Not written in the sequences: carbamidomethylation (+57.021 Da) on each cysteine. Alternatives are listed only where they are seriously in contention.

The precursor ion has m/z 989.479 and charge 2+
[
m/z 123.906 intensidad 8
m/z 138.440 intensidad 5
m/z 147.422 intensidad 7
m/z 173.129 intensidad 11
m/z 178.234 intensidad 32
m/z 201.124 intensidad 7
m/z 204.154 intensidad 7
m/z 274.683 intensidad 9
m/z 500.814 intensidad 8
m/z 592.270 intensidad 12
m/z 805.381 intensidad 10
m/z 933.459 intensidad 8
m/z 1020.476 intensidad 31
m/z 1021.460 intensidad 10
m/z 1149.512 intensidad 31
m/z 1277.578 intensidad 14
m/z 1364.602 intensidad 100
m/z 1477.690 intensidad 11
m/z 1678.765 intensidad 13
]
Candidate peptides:
* SLVSNLSQESQNVNSESR [0.99]
Modified residues: none
Molecular formula: C78H132N26O34
Bonds covered: 9 of 17
Peak annotations:
y5: 592.270
y7: 805.381
y9: 1020.476
y10: 1149.512
y11: 1277.578
y12: 1364.602
y13: 1477.690
y15: 1678.765
b2: 201.124
a2: 173.129

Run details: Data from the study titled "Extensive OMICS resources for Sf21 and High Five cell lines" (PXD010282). The study covers Spodoptera frugiperda and Trichoplusia ni. Sample conditions: strain: High Five; material: cells; extract: tryptic peptides, high pH reversed-phase prefractionated; method: MaxQuant Andromeda peak list, HCD FTMS. Digestion protease: trypsin. Note that fragments of known charge are reported as if singly charged.